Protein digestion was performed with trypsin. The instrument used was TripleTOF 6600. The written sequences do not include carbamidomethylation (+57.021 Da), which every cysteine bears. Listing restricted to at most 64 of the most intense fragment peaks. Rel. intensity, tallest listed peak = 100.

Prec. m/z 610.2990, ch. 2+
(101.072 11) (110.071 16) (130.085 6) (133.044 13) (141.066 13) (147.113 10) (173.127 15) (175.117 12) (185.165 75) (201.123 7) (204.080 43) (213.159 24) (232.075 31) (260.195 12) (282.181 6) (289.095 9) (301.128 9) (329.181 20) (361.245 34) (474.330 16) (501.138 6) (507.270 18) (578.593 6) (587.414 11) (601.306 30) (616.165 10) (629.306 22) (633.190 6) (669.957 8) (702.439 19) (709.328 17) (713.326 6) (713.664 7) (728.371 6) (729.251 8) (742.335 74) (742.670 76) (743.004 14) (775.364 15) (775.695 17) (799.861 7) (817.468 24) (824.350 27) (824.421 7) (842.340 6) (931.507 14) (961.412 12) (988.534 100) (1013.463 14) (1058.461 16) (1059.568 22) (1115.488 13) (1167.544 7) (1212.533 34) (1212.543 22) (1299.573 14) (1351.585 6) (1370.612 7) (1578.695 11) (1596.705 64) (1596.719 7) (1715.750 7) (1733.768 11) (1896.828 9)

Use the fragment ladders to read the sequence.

At charge 2+, a precursor m/z of 610.2990 gives a neutral mass of 1218.583 Da.

The y ions, taken from the C-terminus, build up from water plus a proton (19.018):
y1 147.113: +128.095 = K
y2 260.195: +113.082 = L/I
y3 361.245: +101.050 = T
y4 474.330: +113.085 = L/I
y5 587.414: +113.084 = L/I
y6 702.439: +115.025 = D
y7 817.468: +115.029 = D
y8 931.507: +114.039 = N
y9 988.534: +57.027 = G
y10 1059.568: +71.034 = A
Step from the last y ion to MH+: 160.02 = C(+57.02)

Here is the b series, read from the N-terminus and starting from a proton (1.007):
b2 232.075: +231.068 = a gap that may be A + C(+57.02) (this step gives no order)
b3 289.095: +57.020 = G
b? 633.190: +344.095 = an unread stretch

CAGNDDIITIK matches; calculated mass 1218.591 Da. These steps cannot tell L from I.

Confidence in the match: very likely
Peak annotations: y9 988.534 | a2 204.080 | y3 361.245 | b2 232.075 | precursor-H2O++ 601.306 | y7 817.468 | y10 1059.568 | y6 702.439 | y4 474.330 | y8 931.507 | a1 133.044 | y2 260.195 | y5 587.414 | y1 147.113 | b6-NH3 616.165 | b3 289.095 | b7-NH3 729.251 | y1-NH3 130.085 | b6 633.190 | b8-NH3 842.340 | b5-NH3 501.138